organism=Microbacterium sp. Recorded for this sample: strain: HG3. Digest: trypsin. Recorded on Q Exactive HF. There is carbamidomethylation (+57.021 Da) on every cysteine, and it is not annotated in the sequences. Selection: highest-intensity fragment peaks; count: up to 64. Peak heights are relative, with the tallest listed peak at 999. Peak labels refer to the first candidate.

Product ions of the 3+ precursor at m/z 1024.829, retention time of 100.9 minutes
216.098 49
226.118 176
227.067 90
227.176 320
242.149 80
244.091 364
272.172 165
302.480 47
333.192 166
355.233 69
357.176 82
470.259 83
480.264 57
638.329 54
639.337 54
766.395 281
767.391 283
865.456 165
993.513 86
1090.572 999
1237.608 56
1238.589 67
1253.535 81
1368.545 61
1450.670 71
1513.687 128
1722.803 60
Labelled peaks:
- y2 +WK, 333.192
- y3 +F, 480.264
- y5 +GT, 638.329
- y7 +GA, 766.395
- y8 +V, 865.456
- y10 +GA, 993.513
- y11 +P, 1090.572
- y12 +M[Oxidation], 1237.608
- b2 +IL, 227.176
- b3 +Q, 355.233
- b4 +D, 470.259
- b15, 1722.803
- int. QD-CO, 216.098
- int. PGA, 226.118
- int. LQ, 242.149
- int. QD, 244.091
- int. LQD, 357.176
Proposed peptide: ILQDPDTTFRFDASDLM[Oxidation]PGAVGAGTFWK
Confidence: 0.90
Intensity explained: 75% | Cleavages seen: 12 of 27 | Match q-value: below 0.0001 | Measured neutral mass: 3071.465 Da